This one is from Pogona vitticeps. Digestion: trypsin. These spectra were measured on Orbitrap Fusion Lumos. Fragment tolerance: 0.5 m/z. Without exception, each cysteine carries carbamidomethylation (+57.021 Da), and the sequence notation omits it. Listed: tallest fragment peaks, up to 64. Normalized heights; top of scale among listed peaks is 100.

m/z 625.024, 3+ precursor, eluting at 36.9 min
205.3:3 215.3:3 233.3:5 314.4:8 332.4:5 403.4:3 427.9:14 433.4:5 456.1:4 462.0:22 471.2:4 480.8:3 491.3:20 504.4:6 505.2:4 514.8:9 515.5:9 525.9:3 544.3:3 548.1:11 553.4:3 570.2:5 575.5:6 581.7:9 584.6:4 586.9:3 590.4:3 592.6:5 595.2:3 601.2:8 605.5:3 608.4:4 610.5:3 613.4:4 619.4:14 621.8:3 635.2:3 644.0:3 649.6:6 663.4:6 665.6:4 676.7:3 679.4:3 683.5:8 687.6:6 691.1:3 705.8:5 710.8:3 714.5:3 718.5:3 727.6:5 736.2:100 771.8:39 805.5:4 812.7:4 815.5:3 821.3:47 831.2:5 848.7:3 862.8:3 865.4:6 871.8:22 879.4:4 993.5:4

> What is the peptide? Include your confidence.
MTVAPSHVVRKNPPLAR
Confidence: 99%

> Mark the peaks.
y4 (456.1), y5 (553.4), y9++ (525.9), y11++ (644.0), y12++ (687.6), y13++ (736.2), y13+++ (491.3), y14++ (771.8), y14+++ (514.8), y15++ (821.3), y15+++ (548.1), y16++ (871.8), y16+++ (581.7), b9++ (462.0), parent-H2O+++ (619.4)

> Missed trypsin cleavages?
The count is 2, after R10 and K11.

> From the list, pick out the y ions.
y4, y5, y9, y11, y12, y13, y14, y15 and y16.

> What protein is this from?
Microtubule-associated protein RP/EB family member 3 isoform X1 (MAPRE3, A0ABM5F8L7), residues 175 to 191.